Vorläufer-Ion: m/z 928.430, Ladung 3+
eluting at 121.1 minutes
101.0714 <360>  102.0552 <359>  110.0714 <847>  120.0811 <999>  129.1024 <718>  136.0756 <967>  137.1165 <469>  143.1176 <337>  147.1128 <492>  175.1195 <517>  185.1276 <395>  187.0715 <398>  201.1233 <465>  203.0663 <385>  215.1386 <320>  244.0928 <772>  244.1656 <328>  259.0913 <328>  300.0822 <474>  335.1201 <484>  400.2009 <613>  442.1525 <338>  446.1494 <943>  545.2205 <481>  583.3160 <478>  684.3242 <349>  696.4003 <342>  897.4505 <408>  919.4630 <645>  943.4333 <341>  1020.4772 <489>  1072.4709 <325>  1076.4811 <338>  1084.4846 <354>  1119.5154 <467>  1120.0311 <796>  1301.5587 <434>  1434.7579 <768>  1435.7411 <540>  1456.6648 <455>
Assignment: DSDQVAQSDGEESPAAEEQLLGEHIK isolated at M+1
Probability: 0.65
Next best: DSDQVAQSDGEESPAAEEQ[+0.9840]LLGEHIK, probability 0.25
Protein match: Protein transport protein Sec31A (SEC31A, O94979)
Protein positions: 520-545
Neutral mass: 2782.268 Da (M+1 peak)
Peak assignments under the best match: b4 at 446.1494 | imm H at 110.0714 | y13 at 1434.7579 | y1-H2O at 129.1024 | y1 at 147.1128 | b5 at 545.2205 | y5 at 583.3160 | b3-H2O at 300.0822 | y21^2 at 1119.5154 | b2 at 203.0663 | imm Q at 101.0714 | imm E at 102.0552 | y6 at 696.4003

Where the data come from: The biological material was derived from Homo sapiens. The sample: material: formalin-fixed paraffin-embedded tumor tissue; clinical group: diffuse large B-cell lymphoma; mixed: patient tumor and super-SILAC cell line standard; extract: tryptic peptides, strong anion exchange fractionation. Peptides were produced with trypsin as the protease. For these spectra the fragmentation method was HCD.